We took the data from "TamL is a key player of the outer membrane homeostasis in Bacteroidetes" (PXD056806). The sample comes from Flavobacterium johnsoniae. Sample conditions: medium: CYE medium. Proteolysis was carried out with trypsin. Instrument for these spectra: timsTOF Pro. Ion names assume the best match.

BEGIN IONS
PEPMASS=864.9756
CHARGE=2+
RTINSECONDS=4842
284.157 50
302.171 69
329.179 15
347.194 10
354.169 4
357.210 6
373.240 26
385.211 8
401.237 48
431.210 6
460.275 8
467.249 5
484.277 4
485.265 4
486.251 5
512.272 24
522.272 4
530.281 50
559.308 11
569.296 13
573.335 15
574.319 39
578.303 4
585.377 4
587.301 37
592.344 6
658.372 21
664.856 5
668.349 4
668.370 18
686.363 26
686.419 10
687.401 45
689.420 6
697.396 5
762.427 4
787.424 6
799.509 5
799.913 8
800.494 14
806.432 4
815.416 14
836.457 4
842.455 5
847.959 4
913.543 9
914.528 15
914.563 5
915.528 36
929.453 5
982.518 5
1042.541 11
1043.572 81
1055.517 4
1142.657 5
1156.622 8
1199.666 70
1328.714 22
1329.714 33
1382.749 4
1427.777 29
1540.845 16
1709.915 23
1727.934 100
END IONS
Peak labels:
- 284.16: b3-H2O
- 302.17: b3
- 329.18: y3-H2O
- 347.19: y3
- 385.21: internal-VEGV
- 401.24: b4
- 460.28: y4
- 512.27: b5-H2O
- 530.28: b5
- 559.31: a6
- 569.30: b6-H2O
- 574.32: y5
- 587.30: b6
- 658.37: a7
- 664.86: y12²⁺
- 668.37: b7-H2O
- 686.36: b7
- 687.40: y6
- 762.43: y14-NH3²⁺
- 787.42: a8
- 800.49: y7
- 815.42: b8
- 914.53: y8
- 929.45: b9
- 1042.54: b10
- 1043.57: y9
- 1142.66: y10
- 1199.67: y11
- 1328.71: y12
- 1329.71: y12 isotope
- 1382.75: b13
- 1427.78: y13
- 1540.85: y14
Candidate: TSLVEGVENILNLQ[+0.9840]AK, probability 98%
Mods: deamidation on Q14
Elemental formula: C75H129N19O27
Theoretical neutral mass: 1727.9305 Da
Mass error: +3.5 ppm
Explained intensity: 71%
Bond coverage: 12 of 15
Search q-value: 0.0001
From protein: Ferritin (SAMN05444388_109126, A0A1M5S586)
Protein positions: 9-24
Species: Flavobacterium johnsoniae
Observed mass: 1727.937 Da